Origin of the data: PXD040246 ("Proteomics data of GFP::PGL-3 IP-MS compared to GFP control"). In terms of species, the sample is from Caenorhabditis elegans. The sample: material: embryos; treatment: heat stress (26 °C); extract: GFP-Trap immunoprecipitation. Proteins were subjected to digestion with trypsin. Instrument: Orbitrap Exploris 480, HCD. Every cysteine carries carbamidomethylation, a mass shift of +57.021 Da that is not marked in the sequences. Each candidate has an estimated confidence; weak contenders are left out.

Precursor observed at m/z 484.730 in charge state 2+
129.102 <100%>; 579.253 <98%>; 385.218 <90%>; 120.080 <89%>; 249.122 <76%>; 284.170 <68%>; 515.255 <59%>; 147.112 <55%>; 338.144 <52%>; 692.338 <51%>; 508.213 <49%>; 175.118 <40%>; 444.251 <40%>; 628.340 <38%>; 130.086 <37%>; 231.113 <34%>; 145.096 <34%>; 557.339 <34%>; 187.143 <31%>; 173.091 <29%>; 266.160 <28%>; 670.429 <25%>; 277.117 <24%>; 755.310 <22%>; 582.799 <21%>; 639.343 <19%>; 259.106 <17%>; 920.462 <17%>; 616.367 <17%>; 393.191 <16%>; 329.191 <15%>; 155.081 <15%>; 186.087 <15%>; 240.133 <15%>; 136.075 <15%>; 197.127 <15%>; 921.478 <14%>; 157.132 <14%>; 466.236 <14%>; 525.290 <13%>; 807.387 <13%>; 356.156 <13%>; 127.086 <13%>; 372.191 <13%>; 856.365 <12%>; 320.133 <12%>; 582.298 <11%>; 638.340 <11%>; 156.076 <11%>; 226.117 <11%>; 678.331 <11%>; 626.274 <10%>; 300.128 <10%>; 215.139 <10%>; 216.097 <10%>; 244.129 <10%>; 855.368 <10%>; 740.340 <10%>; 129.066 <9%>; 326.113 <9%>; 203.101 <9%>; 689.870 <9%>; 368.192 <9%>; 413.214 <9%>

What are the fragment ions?
175.118 [y1 +R], 393.191 [y3 +M[+15.9949]A], 508.213 [y4 +D], 579.253 [y5 +A], 692.338 [y6 +L], 277.117 [b2 +EF], 329.191 [y3-CH4SO], 515.255 [y5-CH4SO], 628.340 [y6-CH4SO], 259.106 [b2-H2O], 372.191 [b3-H2O], 249.122 [a2], 120.080 [imm. F]

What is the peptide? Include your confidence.
#1 EFLADM[+15.9949]AR	99%

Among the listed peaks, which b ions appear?
b2.

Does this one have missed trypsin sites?
No site was missed.

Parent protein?
Cysteine--tRNA ligase, cytoplasmic (cars-1, O76618), residues 378 to 385.

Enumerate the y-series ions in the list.
y1, y3, y4, y5 and y6.